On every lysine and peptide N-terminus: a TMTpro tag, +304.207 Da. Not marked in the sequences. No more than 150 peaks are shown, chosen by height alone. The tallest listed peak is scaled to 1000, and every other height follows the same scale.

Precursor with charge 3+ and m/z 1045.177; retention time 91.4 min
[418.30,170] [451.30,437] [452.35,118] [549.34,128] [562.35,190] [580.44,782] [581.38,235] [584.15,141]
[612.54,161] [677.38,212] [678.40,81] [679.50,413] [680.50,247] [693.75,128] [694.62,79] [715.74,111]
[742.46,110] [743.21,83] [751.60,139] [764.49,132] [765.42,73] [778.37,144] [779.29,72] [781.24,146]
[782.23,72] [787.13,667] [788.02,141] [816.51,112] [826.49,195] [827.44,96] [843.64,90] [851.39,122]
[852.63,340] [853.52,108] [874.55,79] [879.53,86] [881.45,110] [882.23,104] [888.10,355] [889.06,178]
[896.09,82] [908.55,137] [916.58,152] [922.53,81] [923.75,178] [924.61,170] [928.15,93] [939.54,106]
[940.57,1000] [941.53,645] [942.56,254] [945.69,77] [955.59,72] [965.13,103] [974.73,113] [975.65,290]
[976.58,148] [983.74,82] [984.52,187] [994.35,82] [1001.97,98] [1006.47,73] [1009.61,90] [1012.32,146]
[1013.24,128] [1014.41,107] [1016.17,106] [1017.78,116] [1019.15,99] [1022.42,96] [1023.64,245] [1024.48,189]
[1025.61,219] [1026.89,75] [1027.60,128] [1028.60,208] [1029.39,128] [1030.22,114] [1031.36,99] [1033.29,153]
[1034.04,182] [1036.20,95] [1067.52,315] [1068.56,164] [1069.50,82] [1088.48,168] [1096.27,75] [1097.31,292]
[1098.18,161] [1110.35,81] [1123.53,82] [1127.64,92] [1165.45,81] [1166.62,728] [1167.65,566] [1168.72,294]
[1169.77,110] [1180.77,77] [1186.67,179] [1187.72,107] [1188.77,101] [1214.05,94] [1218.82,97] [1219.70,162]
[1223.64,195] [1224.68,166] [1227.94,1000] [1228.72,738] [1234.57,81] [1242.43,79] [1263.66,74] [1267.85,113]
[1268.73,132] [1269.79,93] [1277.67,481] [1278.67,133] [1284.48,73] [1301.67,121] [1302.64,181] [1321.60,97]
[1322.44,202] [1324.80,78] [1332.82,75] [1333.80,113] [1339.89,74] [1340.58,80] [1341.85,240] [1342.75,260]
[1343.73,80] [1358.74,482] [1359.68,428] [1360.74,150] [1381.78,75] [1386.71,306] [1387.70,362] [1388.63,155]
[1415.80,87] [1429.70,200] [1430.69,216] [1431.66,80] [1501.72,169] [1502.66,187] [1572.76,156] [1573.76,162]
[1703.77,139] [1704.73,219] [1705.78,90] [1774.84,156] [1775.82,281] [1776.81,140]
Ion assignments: [(418.30, "b1"), (451.30, "y1"), (452.35, "y1 13C"), (549.34, "b2"), (562.35, "y2-H2O"), (580.44, "y2"), (581.38, "y2 13C"), (677.38, "b3"), (678.40, "b3 13C"), (679.50, "y3"), (751.60, "b11^2"), (764.49, "b4"), (765.42, "b4 13C"), (787.13, "b12^2"), (826.49, "y4"), (827.44, "y4 13C"), (851.39, "b5"), (852.63, "b13^2"), (874.55, "y13^2"), (888.10, "b14^2"), (916.58, "b15^2"), (941.53, "y5"), (942.56, "y5 13C"), (984.52, "y15^2"), (1034.04, "y16^2"), (1067.52, "b7"), (1068.56, "b7 13C"), (1097.31, "b18^2"), (1166.62, "b8"), (1167.65, "b8 13C"), (1223.64, "b9"), (1224.68, "b9 13C"), (1227.94, "b20^2"), (1277.67, "b21^2"), (1302.64, "y8"), (1358.74, "y22^2"), (1359.68, "y9"), (1360.74, "y9 13C"), (1386.71, "b10"), (1430.69, "y10"), (1431.66, "y10 13C"), (1501.72, "b11"), (1502.66, "b11 13C"), (1572.76, "b12"), (1573.76, "b12 13C"), (1703.77, "b13"), (1774.84, "b14")]
Possible peptides:
* IMQSSSEVGYDAMAGDFVN(+0.98)M(+15.99)VEK - moderate, 75%
* IMQSSSEVGYDAMAGDFVNM(+15.99)VEK at M+1 - very weak, 10%

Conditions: Organism: Homo sapiens. Sample conditions: strain: HEK293T; material: cultured cells; extract: AHA-labelled newly synthesized proteins, streptavidin enrichment. The protein sample was treated with trypsin for digestion. Data were collected with CID fragmentation on Orbitrap Fusion Lumos. Fragments were measured at unit resolution, so match them within 0.5 m/z.